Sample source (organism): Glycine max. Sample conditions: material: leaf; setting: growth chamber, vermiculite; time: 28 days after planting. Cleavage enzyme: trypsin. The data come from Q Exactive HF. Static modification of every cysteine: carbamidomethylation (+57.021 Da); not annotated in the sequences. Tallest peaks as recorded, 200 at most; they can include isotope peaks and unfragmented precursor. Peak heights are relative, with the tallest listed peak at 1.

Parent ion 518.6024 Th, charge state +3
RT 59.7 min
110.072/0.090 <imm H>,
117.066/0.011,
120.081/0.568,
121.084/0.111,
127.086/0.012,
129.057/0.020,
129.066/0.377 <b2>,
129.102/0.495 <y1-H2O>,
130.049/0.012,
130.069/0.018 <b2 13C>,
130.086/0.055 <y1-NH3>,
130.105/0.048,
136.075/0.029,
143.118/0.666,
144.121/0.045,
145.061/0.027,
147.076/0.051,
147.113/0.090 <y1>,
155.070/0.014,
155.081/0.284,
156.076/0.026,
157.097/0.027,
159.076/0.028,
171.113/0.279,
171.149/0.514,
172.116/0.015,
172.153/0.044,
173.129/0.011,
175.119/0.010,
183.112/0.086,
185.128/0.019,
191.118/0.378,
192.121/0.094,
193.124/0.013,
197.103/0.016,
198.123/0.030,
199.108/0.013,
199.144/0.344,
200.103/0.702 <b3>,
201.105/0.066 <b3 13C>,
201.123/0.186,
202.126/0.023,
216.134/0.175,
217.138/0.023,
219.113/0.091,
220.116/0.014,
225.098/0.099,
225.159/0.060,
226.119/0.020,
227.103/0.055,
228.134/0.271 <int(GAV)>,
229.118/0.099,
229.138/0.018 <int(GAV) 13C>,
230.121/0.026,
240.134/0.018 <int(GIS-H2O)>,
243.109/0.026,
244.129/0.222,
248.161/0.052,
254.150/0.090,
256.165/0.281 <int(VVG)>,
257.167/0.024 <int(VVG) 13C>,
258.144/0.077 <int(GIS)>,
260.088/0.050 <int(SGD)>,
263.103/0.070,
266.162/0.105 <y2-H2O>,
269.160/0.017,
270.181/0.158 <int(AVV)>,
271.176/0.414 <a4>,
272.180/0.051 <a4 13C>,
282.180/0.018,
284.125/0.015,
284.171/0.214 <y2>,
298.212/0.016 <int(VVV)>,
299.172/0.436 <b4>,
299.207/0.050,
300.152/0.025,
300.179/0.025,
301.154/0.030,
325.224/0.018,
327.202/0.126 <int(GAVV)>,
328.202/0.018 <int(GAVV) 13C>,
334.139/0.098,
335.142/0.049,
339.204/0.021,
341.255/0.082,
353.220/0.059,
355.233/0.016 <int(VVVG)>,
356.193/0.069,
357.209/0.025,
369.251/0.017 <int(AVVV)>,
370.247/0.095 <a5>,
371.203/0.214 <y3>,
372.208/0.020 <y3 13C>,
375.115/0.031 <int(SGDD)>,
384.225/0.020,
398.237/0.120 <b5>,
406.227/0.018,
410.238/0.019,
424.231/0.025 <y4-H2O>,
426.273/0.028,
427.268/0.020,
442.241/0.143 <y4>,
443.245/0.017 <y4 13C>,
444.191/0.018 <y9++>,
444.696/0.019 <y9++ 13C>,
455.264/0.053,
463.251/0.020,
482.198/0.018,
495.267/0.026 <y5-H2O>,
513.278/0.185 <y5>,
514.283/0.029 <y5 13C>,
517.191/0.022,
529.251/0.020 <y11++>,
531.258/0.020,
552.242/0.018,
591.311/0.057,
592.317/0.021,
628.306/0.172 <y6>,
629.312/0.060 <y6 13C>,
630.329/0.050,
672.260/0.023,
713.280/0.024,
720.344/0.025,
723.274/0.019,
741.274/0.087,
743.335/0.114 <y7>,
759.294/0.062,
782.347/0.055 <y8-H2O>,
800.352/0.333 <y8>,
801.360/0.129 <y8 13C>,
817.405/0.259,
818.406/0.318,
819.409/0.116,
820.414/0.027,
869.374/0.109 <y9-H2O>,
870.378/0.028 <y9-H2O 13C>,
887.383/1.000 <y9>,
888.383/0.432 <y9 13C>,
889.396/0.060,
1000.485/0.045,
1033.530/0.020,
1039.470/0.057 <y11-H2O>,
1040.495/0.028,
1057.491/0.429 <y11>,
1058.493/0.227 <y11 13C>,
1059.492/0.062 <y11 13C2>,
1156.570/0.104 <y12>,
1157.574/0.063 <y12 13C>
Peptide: AGAVVVGISGDDAASHK
Posterior probability: 0.99
Formula: C65H108N20O24
Monoisotopic mass: 1552.7845 Da
Intensity explained: 54%
Cleavages seen: 14 of 16
Residues the ladder does not order: A1-G2, G7-I8
Likely interfering peptide: AFDLASKPEGAGSATK [z=3] - b2 219.113 | y2 248.161 | b3 334.139 | y4 406.227 | y5 463.251 | y7 591.311 | y9 817.405